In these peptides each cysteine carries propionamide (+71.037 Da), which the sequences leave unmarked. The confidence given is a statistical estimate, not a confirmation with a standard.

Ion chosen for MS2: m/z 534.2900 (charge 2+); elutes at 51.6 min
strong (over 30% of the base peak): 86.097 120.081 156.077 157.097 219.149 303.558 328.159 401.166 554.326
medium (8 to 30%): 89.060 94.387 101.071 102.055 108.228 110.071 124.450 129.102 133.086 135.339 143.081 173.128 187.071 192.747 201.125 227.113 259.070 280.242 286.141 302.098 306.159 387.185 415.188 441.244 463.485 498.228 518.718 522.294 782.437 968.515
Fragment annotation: 156.077: y1+; 227.113: y2+; 328.159: y3+; 441.244: y4+; 554.326: y5+; 782.437: y7+; 968.515: y9+; 157.097: b2+; 286.141: b3+; 401.166: b4+; 129.102: a2+; 187.071: internal-GE; 302.098: internal-GED; 86.097: immonium L/I; 102.055: immonium E; 110.071: immonium H
Best candidate: VGEDILITAH
Assignment confidence: 99%
Could also be: -
Modified residues: none; Chemical formula: C47H78N12O16; Monoisotopic mass: 1066.5659 Da; Precursor mass error: -0.4 ppm; Matched intensity: 55%; Bond coverage: 9 of 9; Organism: Bos taurus; Measured neutral mass: 1066.565 Da; Specificity: one end was not made by the enzyme; Residues the ladder does not order: none

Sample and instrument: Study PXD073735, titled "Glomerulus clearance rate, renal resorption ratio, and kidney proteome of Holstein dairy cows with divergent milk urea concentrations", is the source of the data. Sample from Bos taurus. Sample details: strain: German Holstein; material: kidney cortex and medulla; medium: total mixed ration, 15% crude protein. Cleaved with trypsin. Measured on Q Exactive HF.